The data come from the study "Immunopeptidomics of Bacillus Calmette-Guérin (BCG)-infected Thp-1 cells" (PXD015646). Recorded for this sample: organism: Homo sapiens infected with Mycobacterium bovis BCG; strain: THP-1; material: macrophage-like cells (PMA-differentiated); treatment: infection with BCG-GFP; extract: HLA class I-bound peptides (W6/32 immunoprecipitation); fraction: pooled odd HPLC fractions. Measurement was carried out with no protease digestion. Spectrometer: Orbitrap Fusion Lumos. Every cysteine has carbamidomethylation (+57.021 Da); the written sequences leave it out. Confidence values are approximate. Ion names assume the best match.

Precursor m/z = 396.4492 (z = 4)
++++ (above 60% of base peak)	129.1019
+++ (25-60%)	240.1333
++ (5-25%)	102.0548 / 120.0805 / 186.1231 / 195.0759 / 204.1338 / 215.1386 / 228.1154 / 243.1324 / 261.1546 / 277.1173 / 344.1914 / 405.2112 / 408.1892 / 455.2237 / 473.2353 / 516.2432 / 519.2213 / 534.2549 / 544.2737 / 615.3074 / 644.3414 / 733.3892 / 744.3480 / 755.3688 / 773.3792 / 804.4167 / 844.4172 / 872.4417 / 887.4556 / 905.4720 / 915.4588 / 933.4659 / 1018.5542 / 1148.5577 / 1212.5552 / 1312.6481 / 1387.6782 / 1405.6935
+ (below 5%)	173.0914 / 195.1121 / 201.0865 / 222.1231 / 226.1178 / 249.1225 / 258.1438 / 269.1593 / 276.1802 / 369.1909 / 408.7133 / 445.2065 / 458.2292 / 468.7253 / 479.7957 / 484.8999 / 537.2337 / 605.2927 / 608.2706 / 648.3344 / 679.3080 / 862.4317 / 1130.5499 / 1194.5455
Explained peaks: 102.0548 (Imm-E), 120.0805 (Imm-F), 186.1231 (y2-H2O+), 204.1338 (y2+), 215.1386 (a2+), 243.1324 (b2+), 261.1546 (y3+), 344.1914 (y4-CH4SO+), 405.2112 (int(EKF)), 408.1892 (y4+), 468.7253 (y9++), 473.2353 (y5-CH4SO+), 519.2213 (y5-H2O+), 534.2549 (int(EKFE)), 537.2337 (y5+), 544.2737 (y6-CH4SO+), 608.2706 (y6+), 615.3074 (y7-CH4SO+), 679.3080 (y7+), 744.3480 (y8-CH4SO+), 872.4417 (y9-CH4SO+), 887.4556 (b7-NH3+), 1148.5577 (y11-CH4SO+), 1194.5455 (y11-H2O+), 1212.5552 (y11+), 1405.6935 (y13-CH4SO+)
Assignment: IEKFEKEAAEM(ox)GKG (confidence 0.99)
Elemental formula: C68H111N17O24S
Precursor error: -2.0 ppm
Explained intensity: 41%
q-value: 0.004
Precursor neutral mass: 1581.768 Da